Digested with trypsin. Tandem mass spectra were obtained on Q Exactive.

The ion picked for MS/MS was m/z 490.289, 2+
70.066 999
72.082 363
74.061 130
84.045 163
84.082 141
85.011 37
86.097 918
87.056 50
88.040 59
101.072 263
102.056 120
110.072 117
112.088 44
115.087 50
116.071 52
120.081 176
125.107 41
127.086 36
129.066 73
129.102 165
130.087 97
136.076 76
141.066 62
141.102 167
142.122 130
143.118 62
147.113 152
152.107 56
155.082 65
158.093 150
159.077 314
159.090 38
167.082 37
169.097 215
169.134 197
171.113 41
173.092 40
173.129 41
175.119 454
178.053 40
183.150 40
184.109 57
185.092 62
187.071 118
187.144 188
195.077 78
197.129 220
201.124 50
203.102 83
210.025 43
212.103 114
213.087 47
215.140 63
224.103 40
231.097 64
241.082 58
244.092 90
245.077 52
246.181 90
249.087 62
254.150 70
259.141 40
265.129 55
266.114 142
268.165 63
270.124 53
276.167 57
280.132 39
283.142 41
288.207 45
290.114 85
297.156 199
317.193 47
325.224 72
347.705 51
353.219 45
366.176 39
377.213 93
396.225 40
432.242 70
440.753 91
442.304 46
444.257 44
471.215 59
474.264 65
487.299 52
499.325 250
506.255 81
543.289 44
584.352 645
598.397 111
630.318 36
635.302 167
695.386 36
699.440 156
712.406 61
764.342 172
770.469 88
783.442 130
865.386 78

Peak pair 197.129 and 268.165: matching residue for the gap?
With a residue mass of 71.037, alanine (A) matches the gap of 71.036.

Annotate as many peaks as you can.
| m/z | ion |
|---|---|
| 175.119 | y1 |
| 317.193 | y3 |
| 487.299 | y5 |
| 584.352 | y6 |
| 712.406 | y7 |
| 783.442 | y8 |
| 440.753 | y9^2 |
| 197.129 | b2 |
| 268.165 | b3 |
| 396.225 | b4 |
| 158.093 | y1-NH3 |
| 695.386 | y7-NH3 |
| 432.242 | y9-NH3^2 |
| 169.134 | a2 |
| 283.142 | int QPG |
| 297.156 | int PAQ |
| 70.066 | immonium P |
| 72.082 | immonium V |
| 84.045 | immonium Q-NH3 |
| 86.097 | immonium L/I |
| 101.072 | immonium Q |
| 112.088 | immonium R-NH3 |

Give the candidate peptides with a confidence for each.
1. VPAQPGLAAR, probability 0.99
Another precursor seems to contribute: LTEEETTR (2+), giving b2 215.140, y2 276.167, y3 377.213, y4 506.255, y5 635.302, y6 764.342, y7 865.386